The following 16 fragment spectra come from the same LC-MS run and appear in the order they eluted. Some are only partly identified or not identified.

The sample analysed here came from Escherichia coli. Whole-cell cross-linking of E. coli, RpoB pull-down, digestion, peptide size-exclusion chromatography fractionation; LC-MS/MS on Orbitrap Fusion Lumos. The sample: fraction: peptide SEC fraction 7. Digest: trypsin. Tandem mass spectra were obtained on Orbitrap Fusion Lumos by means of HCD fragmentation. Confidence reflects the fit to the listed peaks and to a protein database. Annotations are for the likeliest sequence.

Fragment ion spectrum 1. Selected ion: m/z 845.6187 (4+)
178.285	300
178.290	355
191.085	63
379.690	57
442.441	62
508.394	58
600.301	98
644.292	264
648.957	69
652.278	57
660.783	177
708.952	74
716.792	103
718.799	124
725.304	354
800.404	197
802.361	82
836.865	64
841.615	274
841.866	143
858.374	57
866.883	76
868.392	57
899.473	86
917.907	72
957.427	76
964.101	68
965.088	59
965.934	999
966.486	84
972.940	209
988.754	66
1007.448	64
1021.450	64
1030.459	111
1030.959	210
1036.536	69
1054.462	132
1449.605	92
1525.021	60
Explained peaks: a(2) 191.085, y(10) 2+ 600.301, y(17) 3+ 644.292, b(11) 2+ 660.783, b(12)-NH3 2+ 716.792, b(12) 2+ 725.304, y(7) 800.404, y(14) 2+ 802.361, y(15)-NH3 2+ 858.374, y(15) 2+ 866.883, y(8) 899.473, y(17)-NH3 2+ 957.427, y(17) 2+ 965.934, y(18)-H2O 2+ 1021.450, y(18) 2+ 1030.459, y(18) 2+ 13C 1030.959, y(9) 1036.536, y(27) 3+ 1054.462, b(12) 1449.605
Top candidate: M(+15.99)AE(+14.02)ENKWTDNAEPTEDSSDYHVTTSQHAR [15%] or M(+15.99)AEE(+14.02)NKWTDNAEPTEDSSDYHVTTSQHAR [15%] or M(+15.99)AEENKWTD(+14.02)NAEPTEDSSDYHVTTSQHAR [5%]
Observed mass: 3378.446 Da

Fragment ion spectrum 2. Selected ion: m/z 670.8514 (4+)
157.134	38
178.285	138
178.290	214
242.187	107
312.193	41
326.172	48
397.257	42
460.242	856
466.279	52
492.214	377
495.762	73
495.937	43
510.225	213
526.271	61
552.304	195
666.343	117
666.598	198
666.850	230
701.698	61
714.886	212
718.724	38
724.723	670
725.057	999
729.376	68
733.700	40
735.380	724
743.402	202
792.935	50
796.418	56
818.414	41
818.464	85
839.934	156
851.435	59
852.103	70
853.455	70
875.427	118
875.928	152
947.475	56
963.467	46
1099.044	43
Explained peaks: y(8) 2+ 466.279, precursor-NH3 4+ 666.598, precursor-NH3 4+ 13C 666.850, y(23) 3+ 818.414, y(7) 818.464, y(24) 3+ 851.435, b(17) 2+ 875.427, b(17) 2+ 13C 875.928, y(18) 2+ 963.467, y(21) 2+ 1099.044
Top candidate: KVLE(+14.02)SAIANAEHNDGADIDDLKVTK [20%] or K(+14.02)VLESAIANAEHNDGADIDDLKVTK [15%]
Observed mass: 2679.376 Da

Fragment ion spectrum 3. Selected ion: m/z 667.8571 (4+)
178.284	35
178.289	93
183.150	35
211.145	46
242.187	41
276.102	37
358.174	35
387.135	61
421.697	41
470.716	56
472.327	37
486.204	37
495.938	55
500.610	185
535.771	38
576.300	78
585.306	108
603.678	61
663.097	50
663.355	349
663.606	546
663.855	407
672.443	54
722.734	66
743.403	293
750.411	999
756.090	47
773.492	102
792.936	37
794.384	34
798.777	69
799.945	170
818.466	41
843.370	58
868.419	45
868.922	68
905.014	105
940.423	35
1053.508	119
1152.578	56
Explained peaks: none
Top candidate: unassigned
Observed mass: 2667.399 Da

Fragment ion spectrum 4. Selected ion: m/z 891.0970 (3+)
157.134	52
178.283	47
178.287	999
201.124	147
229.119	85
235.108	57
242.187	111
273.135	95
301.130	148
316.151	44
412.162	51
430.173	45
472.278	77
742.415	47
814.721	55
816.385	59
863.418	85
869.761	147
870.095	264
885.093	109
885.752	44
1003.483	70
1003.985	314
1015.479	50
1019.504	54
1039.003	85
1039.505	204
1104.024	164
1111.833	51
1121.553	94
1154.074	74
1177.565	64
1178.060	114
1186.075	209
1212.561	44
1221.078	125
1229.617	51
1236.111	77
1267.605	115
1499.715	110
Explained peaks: a(2) 273.135, b(2) 301.130, b(3)-H2O 412.162, b(3) 430.173, precursor-CH4SO 3+ 869.761, precursor-CH4SO 3+ 13C 870.095, precursor-H2O 3+ 885.093, y(17) 2+ 1015.479, y(19) 2+ 1121.553, y(20)-CH4SO 2+ 1154.074, y(20) 2+ 1186.075, y(21) 2+ 1267.605, y(13) 1499.715
Top candidate: HYEIVFM(+15.99)VHPDQSEQVPGMIE(+14.02)R [10%] or HYEIVFM(+15.99)VHPDQSE(+14.02)QVPGMIER [10%] or HYEIVFMVHPDQSEQVPGM(+15.99)IE(+14.02)R [10%]
Observed mass: 2670.269 Da

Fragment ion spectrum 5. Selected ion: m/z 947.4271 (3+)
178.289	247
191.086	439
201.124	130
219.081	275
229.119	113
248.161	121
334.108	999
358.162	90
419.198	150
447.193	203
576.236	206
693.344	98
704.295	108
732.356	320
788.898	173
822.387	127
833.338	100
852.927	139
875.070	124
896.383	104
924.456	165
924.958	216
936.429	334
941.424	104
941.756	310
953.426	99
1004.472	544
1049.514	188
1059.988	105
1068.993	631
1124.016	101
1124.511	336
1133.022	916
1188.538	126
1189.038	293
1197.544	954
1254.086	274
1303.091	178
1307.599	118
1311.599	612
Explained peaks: a(2) 191.086, internal DL-CO 201.124, b(2) 219.081, internal DL 229.119, y(2) 248.161, b(3) 334.108, internal DLE 358.162, a(4) 419.198, b(4) 447.193, b(5) 576.236, y(6) 693.344, b(6) 704.295, y(12) 2+ 732.356, y(13) 2+ 788.898, y(7) 822.387, b(7) 833.338, y(14) 2+ 852.927, b(14) 2+ 896.383, y(15) 2+ 924.456, y(15) 2+ 13C 924.958, y(8) 936.429, precursor-H2O 3+ 941.424, precursor-NH3 3+ 941.756, y(16) 2+ 1004.472, y(9) 1049.514, y(17)-H2O 2+ 1059.988, y(17) 2+ 1068.993, y(18)-H2O 2+ 1124.016, y(18)-NH3 2+ 1124.511, y(18) 2+ 1133.022, y(19)-H2O 2+ 1188.538, y(19)-NH3 2+ 1189.038, y(19) 2+ 1197.544, y(20) 2+ 1254.086, y(21)-NH3 2+ 1303.091, y(11) 1307.599, y(21) 2+ 1311.599
Top candidate: SMDLEQEC(+57.02)E(+14.02)QLREELNETNSE(+14.02)TK [85%]
Modified residues: carbamidomethylation on C8, methylation on E9 and methylation on E21; Monoisotopic mass: 2839.2488 Da; Source protein: DNA-directed RNA polymerase subunit beta' (rpoC, P0A8T8); Protein positions: 191-213; Species: Escherichia coli; Observed mass: 2839.259 Da

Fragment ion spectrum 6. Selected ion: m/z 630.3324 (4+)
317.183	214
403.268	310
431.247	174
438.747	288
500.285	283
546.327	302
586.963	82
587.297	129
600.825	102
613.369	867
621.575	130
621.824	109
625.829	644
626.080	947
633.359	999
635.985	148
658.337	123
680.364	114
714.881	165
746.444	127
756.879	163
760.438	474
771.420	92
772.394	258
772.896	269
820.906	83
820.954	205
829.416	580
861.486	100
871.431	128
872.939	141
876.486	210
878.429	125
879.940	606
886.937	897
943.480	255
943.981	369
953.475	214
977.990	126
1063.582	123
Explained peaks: y(5) 2+ 317.183, y(3) 403.268, b(7) 2+ 431.247, b(4) 500.285, y(4) 546.327, y(15) 3+ 586.963, y(15) 3+ 13C 587.297, y(10) 2+ 600.825, b(5) 613.369, precursor-H2O 4+ 625.829, precursor-NH3 4+ 626.080, y(5) 633.359, y(16) 3+ 635.985, y(11) 2+ 658.337, y(12) 2+ 714.881, y(6) 746.444, b(13) 2+ 756.879, b(6) 760.438, y(13) 2+ 772.394, y(13) 2+ 13C 772.896, y(14)-NH3 2+ 820.906, y(14) 2+ 829.416, b(7) 861.486, y(15)-NH3 2+ 871.431, b(15)-NH3 2+ 878.429, y(15) 2+ 879.940, b(15) 2+ 886.937, b(16) 2+ 943.480, b(16) 2+ 13C 943.981, y(16) 2+ 953.475, b(17)-H2O 2+ 977.990, y(9) 1063.582
Top candidate: RIETLFTNDLDHGPYISE(+14.02)TLR(+14.02) [90%]
Modified residues: methylation on E18 and methylation on R21; Monoisotopic mass: 2517.2864 Da; Source protein: DNA-directed RNA polymerase subunit beta (rpoB, P0A8V4); Protein positions: 332-352; Species: Escherichia coli; Observed mass: 2517.300 Da

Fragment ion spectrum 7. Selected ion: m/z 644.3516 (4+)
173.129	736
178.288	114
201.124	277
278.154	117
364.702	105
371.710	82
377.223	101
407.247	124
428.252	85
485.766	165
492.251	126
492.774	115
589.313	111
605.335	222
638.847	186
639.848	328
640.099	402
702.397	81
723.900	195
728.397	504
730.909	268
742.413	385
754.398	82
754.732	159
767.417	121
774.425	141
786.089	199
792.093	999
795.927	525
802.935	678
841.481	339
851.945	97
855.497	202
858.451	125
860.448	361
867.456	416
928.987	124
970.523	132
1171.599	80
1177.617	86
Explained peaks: none
Top candidate: unidentified
Observed mass: 2573.377 Da

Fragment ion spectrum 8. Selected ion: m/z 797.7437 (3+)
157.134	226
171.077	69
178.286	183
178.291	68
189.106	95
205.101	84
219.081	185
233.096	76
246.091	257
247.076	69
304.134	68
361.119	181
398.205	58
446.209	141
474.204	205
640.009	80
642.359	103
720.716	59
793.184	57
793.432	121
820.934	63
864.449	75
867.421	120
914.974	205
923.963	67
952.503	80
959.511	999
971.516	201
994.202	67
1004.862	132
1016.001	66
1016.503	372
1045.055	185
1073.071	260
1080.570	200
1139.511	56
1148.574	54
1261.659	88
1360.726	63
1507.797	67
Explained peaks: none
Top candidate: unidentified
Observed mass: 2390.209 Da

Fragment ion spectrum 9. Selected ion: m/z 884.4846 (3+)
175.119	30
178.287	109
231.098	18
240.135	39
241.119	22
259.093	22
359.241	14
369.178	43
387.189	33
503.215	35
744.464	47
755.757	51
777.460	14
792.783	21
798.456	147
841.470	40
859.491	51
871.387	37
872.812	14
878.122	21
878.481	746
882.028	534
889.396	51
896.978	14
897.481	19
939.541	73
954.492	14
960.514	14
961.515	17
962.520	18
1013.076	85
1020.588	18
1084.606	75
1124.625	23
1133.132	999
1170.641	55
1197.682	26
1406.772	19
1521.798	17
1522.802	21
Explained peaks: y(1) 175.119, a(2) 231.098, internal PE(+14.02) 241.119, b(2) 259.093, b(3)-H2O 369.178, b(3) 387.189, internal PE(+14.02)FD 503.215, y(6) 744.464, y(19) 3+ 755.757, y(20) 3+ 798.456, y(21) 3+ 841.470, y(7) 859.491, b(7)-H2O 871.387, precursor-H2O 3+ 878.481, y(15) 2+ 882.028, b(7) 889.396, b(15) 2+ 896.978, b(15) 2+ 13C 897.481, y(16) 2+ 939.541, b(16) 2+ 954.492, y(17) 2+ 1013.076, y(18) 2+ 1084.606, y(19)-NH3 2+ 1124.625, y(19) 2+ 1133.132, y(10) 1170.641
Top candidate: EEKPE(+14.02)FDPILLRPVDDLE(+14.02)LTVR [40%]
Observed mass: 2650.432 Da

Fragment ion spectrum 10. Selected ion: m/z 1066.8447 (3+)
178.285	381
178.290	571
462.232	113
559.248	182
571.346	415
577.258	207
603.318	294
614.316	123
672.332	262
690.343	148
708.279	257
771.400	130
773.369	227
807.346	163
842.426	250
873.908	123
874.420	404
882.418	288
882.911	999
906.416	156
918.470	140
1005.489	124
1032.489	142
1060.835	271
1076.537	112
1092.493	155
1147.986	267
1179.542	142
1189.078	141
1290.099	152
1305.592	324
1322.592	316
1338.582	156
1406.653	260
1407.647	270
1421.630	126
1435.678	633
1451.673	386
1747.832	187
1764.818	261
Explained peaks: y(4) 462.232, y(5) 559.248, b(5) 614.316, y(6) 672.332, y(7) 771.400, b(7) 842.426, y(16) 2+ 874.420, y(8) 918.470, b(8) 1005.489, precursor-H2O 3+ 1060.835, y(10) 1076.537, b(11) 1338.582, y(13) 1406.653, y(13) 13C 1407.647, b(12) 1451.673, y(16) 1747.832
Top candidate: DIKEQEVYM(+15.99)GEIPLMTDNGTFVIN(-17.03)GTER [65%] or DIKEQEVYMGEIPLM(+15.99)TDNGTFVIN(-17.03)GTER [10%]
Observed mass: 3197.512 Da

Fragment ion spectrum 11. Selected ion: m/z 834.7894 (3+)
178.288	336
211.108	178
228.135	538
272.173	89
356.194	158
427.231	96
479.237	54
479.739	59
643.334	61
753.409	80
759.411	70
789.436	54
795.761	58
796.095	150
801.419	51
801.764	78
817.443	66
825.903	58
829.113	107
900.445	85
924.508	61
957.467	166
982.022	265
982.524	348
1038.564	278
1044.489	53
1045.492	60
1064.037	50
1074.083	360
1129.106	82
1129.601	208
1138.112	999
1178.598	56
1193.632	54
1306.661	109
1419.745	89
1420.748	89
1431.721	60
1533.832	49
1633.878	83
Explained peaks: b(2)-NH3 211.108, b(2) 228.135, b(3) 356.194, b(4) 427.231, y(6) 789.436, y(20) 3+ 801.764, y(13) 2+ 817.443, precursor-NH3 3+ 829.113, y(15) 2+ 924.508, y(16) 2+ 982.022, y(16) 2+ 13C 982.524, y(17) 2+ 1038.564, y(18) 2+ 1074.083, y(19)-H2O 2+ 1129.106, y(19)-NH3 2+ 1129.601, y(19) 2+ 1138.112, y(9) 1178.598, y(20)-NH3 2+ 1193.632, y(10) 1306.661, y(11) 1419.745, y(11) 13C 1420.748, y(13) 1633.878
Top candidate: VQQAIDTITLLQM(+15.99)EIEELKE(+14.02)K [30%] or VQQAIDTITLLQM(+15.99)EIE(+14.02)ELKEK [30%] or VQQAIDTITLLQM(+15.99)EIEE(+14.02)LKEK [30%]
Source protein: Cell division protein ZapB (zapB, P0AF38); Protein positions: 15-35; Species: Escherichia coli; Observed mass: 2501.346 Da

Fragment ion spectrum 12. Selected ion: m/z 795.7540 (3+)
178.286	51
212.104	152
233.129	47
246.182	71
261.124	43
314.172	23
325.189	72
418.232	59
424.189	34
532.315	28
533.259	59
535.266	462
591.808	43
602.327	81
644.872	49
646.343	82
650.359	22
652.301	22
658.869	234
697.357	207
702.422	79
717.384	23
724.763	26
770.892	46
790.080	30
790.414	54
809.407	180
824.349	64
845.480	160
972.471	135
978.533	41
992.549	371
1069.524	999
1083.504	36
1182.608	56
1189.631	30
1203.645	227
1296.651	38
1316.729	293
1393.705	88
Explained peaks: internal PN 212.104, internal PY-CO 233.129, y(2) 246.182, internal PY 261.124, internal E(+14.02)LG 314.172, internal PNL 325.189, y(4) 418.232, internal PYY 424.189, b(4) 532.315, y(5) 533.259, y(9) 2+ 535.266, y(10) 2+ 591.808, b(10) 2+ 602.327, y(6) 646.343, b(11)-NH3 2+ 650.359, internal PYYID 652.301, b(11) 2+ 658.869, y(12) 2+ 697.357, b(6) 702.422, y(13) 2+ 770.892, precursor-NH3 3+ 790.080, precursor-NH3 3+ 13C 790.414, y(7) 809.407, b(7) 845.480, y(8) 972.471, b(8) 992.549, y(9) 1069.524, y(10) 1182.608, b(10) 1203.645, y(11) 1296.651, b(11) 1316.729, y(12) 1393.705
Top candidate: KFE(+14.02)LGLE(+14.02)FPNLPYYIDGDVK [80%] or K(+14.02)FELGLE(+14.02)FPNLPYYIDGDVK [10%]
Source protein: Glutathione S-transferase class-mu 26 kDa isozyme (P08515); Protein positions: 45-64; Species: Schistosoma japonicum; Observed mass: 2384.240 Da

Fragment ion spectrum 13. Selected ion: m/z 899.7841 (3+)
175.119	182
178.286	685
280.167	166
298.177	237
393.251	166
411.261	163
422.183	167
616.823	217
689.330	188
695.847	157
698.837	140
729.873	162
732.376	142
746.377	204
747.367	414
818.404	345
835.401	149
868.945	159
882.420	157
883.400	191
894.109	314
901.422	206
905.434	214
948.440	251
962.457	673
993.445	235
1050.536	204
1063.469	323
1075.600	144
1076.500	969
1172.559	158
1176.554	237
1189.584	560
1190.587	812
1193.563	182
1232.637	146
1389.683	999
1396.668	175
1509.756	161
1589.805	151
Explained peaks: none
Top candidate: not identified
Observed mass: 2696.330 Da

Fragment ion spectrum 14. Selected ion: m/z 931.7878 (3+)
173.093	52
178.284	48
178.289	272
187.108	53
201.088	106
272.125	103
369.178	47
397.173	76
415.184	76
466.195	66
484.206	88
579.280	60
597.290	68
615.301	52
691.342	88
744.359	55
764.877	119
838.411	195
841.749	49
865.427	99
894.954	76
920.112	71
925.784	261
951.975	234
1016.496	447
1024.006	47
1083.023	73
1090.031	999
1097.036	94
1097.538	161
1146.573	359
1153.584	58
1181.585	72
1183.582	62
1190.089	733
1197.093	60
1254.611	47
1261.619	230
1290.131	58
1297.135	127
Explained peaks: a(2) 173.093, b(2) 201.088, b(3) 272.125, b(4)-H2O 397.173, b(4) 415.184, b(5)-H2O 484.206, b(6)-H2O 597.290, b(6) 615.301, y(12) 2+ 691.342, b(7)-H2O 744.359, y(13) 2+ 764.877, y(14) 2+ 838.411, y(15) 2+ 894.954, precursor-H2O 3+ 925.784, y(16) 2+ 951.975, y(17) 2+ 1016.496, y(18) 2+ 1090.031, y(19) 2+ 1146.573, y(20)-NH3 2+ 1181.585, y(20) 2+ 1190.089, y(21) 2+ 1261.619, y(22) 2+ 1297.135
Top candidate: EAAE(+14.02)SLFENLFFSE(+14.02)DRYDLSAVGR [15%] or EAAE(+14.02)SLFENLFFSEDR(+14.02)YDLSAVGR [10%] or EAAE(+14.02)SLFENLFFSED(+14.02)RYDLSAVGR [5%] or EAAE(+14.02)SLFENLFFSEDRYD(+14.02)LSAVGR [5%]
Observed mass: 2792.342 Da

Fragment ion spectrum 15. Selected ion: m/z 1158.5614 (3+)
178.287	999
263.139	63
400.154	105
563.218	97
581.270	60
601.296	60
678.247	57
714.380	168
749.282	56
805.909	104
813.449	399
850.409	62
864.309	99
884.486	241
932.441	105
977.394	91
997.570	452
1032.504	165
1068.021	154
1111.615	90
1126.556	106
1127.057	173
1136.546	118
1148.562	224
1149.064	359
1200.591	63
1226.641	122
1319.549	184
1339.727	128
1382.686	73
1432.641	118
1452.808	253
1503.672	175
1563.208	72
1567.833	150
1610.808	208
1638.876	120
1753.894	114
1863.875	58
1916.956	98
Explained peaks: y(4) 581.270, y(13) 2+ 805.909, b(16) 2+ 932.441, y(9) 1200.591, b(24) 2+ 1382.686, y(13) 1610.808, b(16) 1863.875
Top candidate: RIEDGIN(+0.98)QVQC(+57.02)SVAEYPEAITYLLEQYDR [30%] or RIEDGINQ(+0.98)VQC(+57.02)SVAEYPEAITYLLEQYDR [5%] or RIEDGINQVQ(+0.98)C(+57.02)SVAEYPEAITYLLEQYDR [5%]
Observed mass: 3472.662 Da

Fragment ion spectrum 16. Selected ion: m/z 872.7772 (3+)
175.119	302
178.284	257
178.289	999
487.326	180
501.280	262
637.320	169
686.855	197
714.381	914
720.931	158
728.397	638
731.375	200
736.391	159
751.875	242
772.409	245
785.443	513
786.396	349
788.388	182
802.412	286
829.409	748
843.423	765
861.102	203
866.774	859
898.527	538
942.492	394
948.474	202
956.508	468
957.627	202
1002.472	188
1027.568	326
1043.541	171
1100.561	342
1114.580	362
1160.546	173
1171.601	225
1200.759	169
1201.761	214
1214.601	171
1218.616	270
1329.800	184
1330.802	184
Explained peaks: none
Top candidate: no peptide assigned
Observed mass: 2615.310 Da